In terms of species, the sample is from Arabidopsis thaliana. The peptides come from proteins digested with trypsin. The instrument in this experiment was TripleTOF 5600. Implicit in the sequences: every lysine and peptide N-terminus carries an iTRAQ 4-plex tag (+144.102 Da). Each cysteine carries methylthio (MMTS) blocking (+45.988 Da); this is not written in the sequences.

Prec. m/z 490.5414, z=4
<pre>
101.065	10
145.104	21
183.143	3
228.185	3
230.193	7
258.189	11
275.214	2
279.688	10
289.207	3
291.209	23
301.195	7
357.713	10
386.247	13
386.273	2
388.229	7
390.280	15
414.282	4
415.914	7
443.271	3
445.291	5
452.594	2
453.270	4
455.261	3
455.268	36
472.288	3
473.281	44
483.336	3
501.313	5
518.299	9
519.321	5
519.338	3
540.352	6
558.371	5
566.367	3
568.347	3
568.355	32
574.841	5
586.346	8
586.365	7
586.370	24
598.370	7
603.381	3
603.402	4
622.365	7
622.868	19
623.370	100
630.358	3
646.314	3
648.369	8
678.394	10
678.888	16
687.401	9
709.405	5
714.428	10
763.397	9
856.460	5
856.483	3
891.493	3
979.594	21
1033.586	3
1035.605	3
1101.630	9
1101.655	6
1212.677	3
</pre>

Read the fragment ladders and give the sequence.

The precursor appears at m/z 490.5414 with charge 4+; its neutral mass is 1958.136 Da.

y ions: C-terminus first, starting mass water plus a proton (19.018):
y1 291.209: +272.191 = K(+144.10)
y2 390.280: +99.071 = V
y3 519.321: +129.041 = E
y4 648.369: +129.048 = E
y5 763.397: +115.028 = D
y6 1035.605: +272.208 = K(+144.10)
What remains between the final y ion and the whole peptide (MH+)? 923.54 = a gap that this step does not resolve

b ladder as read from the N-terminus, with a proton (1.007) as the base:
b1 258.189: +257.182 = L/I with the terminal +144.10
b2 386.247: +128.058 = Q
b3 473.281: +87.034 = S
b4 586.370: +113.089 = L/I
b5 714.428: +128.058 = Q

Given the precursor mass, the b ion at 714.428 and the y ion at 1035.605 break bonds that are 210.12 apart: possibly L/I + P (order not shown)

Combined: LQSLQ{210.12}KDEEVK. These steps give only the mass of each gap. Leu and Ile weigh the same, so both are written L.

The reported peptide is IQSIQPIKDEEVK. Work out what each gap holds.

Gap 210.12 -> PI (210.137)
Peptide mass: 1958.141 Da (calculated).

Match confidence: 99%
Ions assigned: {"258.189": "b1", "291.209": "y1", "386.247": "b2", "388.229": "int KD", "390.280": "y2", "415.914": "y8+++", "445.291": "a3", "455.268": "b3-H2O", "473.281": "b3", "501.313": "y3-H2O", "518.299": "y6++", "519.321": "y3", "558.371": "a4", "568.355": "b4-H2O", "574.841": "y7++", "586.370": "b4", "598.370": "int PIKD", "623.370": "y8++", "630.358": "y4-H2O", "646.314": "int KDEE", "648.369": "y4", "678.394": "y9-H2O++", "678.888": "y9-NH3++", "687.401": "y9++", "714.428": "b5", "763.397": "y5", "1035.605": "y6"}